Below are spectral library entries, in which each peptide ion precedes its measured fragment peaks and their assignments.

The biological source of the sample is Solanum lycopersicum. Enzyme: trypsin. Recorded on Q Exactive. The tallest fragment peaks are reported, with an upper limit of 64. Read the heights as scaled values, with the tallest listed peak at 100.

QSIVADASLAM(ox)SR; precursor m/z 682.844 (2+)
110.072	13
129.102	46
136.075	25
138.971	11
147.112	20
171.076	12
175.119	25 = y1
185.166	15
198.088	47 = b2-H2O
199.181	40
216.098	42 = b2
227.101	18
227.176	16
229.120	15
266.150	14
286.140	12 = internal-VAD
294.144	21
296.107	15
311.172	76 = b3-H2O
312.155	19 = b3-NH3
324.101	21
329.182	24 = b3
383.230	21
411.225	17 = b4-NH3
437.185	22
480.238	13
539.317	21
546.755	16
616.352	18
641.845	50
673.844	21 = parent-H2O(2+)
674.328	14 = parent-NH3(2+)
680.339	20 = y6
687.381	43 = y7-CH4SO
735.354	14
751.375	53 = y7
802.404	71 = y8-CH4SO
866.406	58 = y8
873.441	100 = y9-CH4SO
937.439	99 = y9
972.511	68 = y10-CH4SO
1036.506	67 = y10
1085.601	44 = y11-CH4SO
Est. probability: 0.99

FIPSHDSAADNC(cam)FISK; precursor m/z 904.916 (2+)
110.071	26 = imm H
120.081	42 = imm F
129.102	9 = y1-H2O
147.112	9 = y1
185.093	8 = internal-PS
225.699	8
233.164	45 = a2
234.144	35 = y2
253.093	12 = internal-HD
347.232	8 = y3
437.179	11 = internal-PSHD
645.292	8
682.800	40 = y12(2+)
716.306	9
726.319	9 = y13(2+)
765.842	14 = y14-H2O(2+)
774.839	100 = y14(2+)
954.434	14 = y8
1112.491	26 = y10
1202.464	14
1227.532	38 = y11
1315.532	13 = b12
1548.672	25 = y14
Est. probability: 0.99

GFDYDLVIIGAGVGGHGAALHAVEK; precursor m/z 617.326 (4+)
110.072	16 = imm H
120.081	77 = imm F
129.102	17 = y1-H2O
136.076	27 = imm Y
143.118	8 = internal-IG-CO
147.113	13 = y1
171.113	12 = internal-IG
177.102	100 = a2
185.165	19 = internal-LV-CO
187.144	7
199.180	24 = internal-II-CO
201.123	18 = internal-DL-CO
205.097	36 = b2
213.160	17 = internal-LV
227.176	7 = internal-II
229.118	19 = internal-DL
251.102	26 = internal-DY-CO
257.160	11
258.145	11 = y2-H2O
263.102	7 = internal-FD
276.155	19 = y2
279.098	21 = internal-DY
284.198	8 = internal-IIG
285.156	10 = internal-GAGV
314.208	11
320.124	21 = b3
328.187	16 = internal-DLV
375.225	12 = y3
392.180	12 = internal-YDL
394.124	35 = internal-DYD
446.262	19 = y4
507.210	12 = internal-DYDL
516.783	11 = y10(2+)
528.769	13
536.257	7
565.306	6 = y5-H2O
573.808	16 = y12(2+)
578.300	8
583.318	15 = y5
598.215	8 = b5
606.282	9
623.339	8 = y13(2+)
642.829	15
651.849	30 = y14(2+)
687.367	17 = y15(2+)
706.874	10 = y16-H2O(2+)
711.297	12 = b6
715.879	87 = y16(2+)
740.476	6
763.922	7
767.433	7
772.421	49 = y17(2+)
810.368	20 = b7
816.360	8
820.455	8
828.963	21 = y18(2+)
839.463	10
848.444	10
879.000	7
895.501	26 = y9
923.452	8 = b8
1032.559	7 = y10
1089.581	8 = y11
1146.603	23 = y12
Est. probability: 0.99